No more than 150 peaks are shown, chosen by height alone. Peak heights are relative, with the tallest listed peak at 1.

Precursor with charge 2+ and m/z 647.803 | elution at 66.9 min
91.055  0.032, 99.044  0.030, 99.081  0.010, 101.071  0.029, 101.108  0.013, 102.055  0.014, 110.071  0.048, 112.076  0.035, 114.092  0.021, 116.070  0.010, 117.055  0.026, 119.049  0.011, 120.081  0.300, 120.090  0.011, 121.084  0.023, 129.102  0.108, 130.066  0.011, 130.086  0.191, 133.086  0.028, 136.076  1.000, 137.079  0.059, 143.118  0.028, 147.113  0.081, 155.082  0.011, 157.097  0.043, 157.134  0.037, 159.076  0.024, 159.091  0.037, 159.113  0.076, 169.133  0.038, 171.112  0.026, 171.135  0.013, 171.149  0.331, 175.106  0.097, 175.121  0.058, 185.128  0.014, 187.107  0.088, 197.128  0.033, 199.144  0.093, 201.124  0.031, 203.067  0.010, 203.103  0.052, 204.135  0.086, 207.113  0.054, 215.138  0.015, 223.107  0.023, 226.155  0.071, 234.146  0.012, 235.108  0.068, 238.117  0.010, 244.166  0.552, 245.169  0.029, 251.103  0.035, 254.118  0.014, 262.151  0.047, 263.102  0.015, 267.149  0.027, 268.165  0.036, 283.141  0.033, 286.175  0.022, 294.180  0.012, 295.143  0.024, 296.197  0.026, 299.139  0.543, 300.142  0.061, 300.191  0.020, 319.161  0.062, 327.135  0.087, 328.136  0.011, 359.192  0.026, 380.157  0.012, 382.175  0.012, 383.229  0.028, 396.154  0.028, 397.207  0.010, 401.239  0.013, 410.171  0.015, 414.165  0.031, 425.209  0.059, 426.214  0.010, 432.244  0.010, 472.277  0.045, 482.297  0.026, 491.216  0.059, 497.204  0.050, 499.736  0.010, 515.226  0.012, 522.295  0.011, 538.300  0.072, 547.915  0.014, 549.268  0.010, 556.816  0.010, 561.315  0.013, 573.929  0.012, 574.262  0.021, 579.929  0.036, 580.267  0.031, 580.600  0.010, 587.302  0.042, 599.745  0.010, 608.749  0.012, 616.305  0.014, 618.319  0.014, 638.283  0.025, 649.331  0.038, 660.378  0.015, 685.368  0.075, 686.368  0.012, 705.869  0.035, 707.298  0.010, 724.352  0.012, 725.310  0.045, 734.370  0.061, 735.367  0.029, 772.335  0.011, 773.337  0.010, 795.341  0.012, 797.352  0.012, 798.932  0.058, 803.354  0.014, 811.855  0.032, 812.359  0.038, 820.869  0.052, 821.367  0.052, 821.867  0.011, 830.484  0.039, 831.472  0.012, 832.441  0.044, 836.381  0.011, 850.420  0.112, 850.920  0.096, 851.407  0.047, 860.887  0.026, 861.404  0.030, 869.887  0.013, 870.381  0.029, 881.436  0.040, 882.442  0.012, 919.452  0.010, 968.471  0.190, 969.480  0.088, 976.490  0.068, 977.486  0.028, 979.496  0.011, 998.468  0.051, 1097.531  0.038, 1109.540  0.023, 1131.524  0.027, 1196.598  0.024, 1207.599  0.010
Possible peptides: {"YYSFFDLDPK": "moderate", "YYSFFDLN(+0.98)PK": "very weak"}
Assigned peaks, assuming the first:
mz,ion
136.076,Imm-Y
244.166,y2
299.139,a2
120.081,Imm-F
130.086,y1-NH3
968.471,y8
129.102,y1-H2O
969.480,y8 isotope
327.135,b2
147.113,y1
226.155,y2-H2O
235.108,int SF
734.370,y6
300.142,a2 isotope
137.079,Imm-Y isotope
491.216,int FDLD
207.113,int SF-CO
497.204,int SFFD
472.277,y4
587.302,y5
881.436,y7
251.103,int YS
414.165,b3
245.169,y2 isotope
735.367,y6 isotope
396.154,b3-H2O
1131.524,y9
267.149,int FF-CO
359.192,y3
295.143,int FF
121.084,Imm-F isotope
223.107,int YS-CO
263.102,int FD
410.171,int FFD
101.108,Imm-K
882.442,y7 isotope
382.175,int SFF
328.136,b2 isotope

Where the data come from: In terms of species, the sample is from Homo sapiens. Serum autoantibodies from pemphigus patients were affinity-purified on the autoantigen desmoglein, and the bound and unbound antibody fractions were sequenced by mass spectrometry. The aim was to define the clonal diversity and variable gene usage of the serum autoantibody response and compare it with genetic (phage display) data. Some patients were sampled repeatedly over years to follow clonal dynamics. Conditions of this sample: material: serum antibodies; extract: desmoglein affinity-purified (bound) fraction; method: LC-MS/MS, Q Exactive Plus. Proteins were cut into peptides with trypsin. Fragmentation = HCD.